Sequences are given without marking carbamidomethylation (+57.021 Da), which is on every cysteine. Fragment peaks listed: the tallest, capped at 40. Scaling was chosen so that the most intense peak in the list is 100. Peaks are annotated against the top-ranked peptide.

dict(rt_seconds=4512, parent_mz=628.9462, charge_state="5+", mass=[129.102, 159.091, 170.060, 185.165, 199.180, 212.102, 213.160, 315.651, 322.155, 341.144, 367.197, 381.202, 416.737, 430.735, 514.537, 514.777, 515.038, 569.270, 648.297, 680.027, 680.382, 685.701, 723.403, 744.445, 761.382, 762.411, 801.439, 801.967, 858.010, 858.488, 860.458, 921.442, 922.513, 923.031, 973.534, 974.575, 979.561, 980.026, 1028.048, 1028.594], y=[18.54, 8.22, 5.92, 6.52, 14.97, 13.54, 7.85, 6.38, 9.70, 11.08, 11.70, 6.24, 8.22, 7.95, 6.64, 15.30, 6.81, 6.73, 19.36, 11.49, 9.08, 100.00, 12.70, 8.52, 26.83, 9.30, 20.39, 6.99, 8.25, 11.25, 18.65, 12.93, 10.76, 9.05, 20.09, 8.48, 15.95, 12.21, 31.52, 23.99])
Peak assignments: 129.102 y(1)-H2O, 185.165 internal IV-CO, 212.102 internal PN, 213.160 internal IV, 315.651 b(6)-H2O 2+, 341.144 internal PNE, 381.202 b(7) 2+, 430.735 b(8) 2+, 648.297 b(6), 685.701 y(18) 3+, 723.403 y(19) 3+, 761.382 b(7), 801.439 y(14) 2+, 860.458 b(8), 922.513 y(16) 2+, 973.534 b(9), 1028.048 y(18) 2+
Proposed peptide: GKDLSM(+15.99)IVLLPNEIDGLQKLEEKLTAEK (high)
Elemental formula: C138H238N34O46S
Calculated mass: 3139.7050 Da
Intensity explained: 58%
Precursor neutral mass: 3139.695 Da

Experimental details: This one is from Homo sapiens. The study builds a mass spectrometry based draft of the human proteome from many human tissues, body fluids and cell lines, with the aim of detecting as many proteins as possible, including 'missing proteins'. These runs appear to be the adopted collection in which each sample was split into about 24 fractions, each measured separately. Protease for the digest: trypsin. Precursors were fragmented using HCD.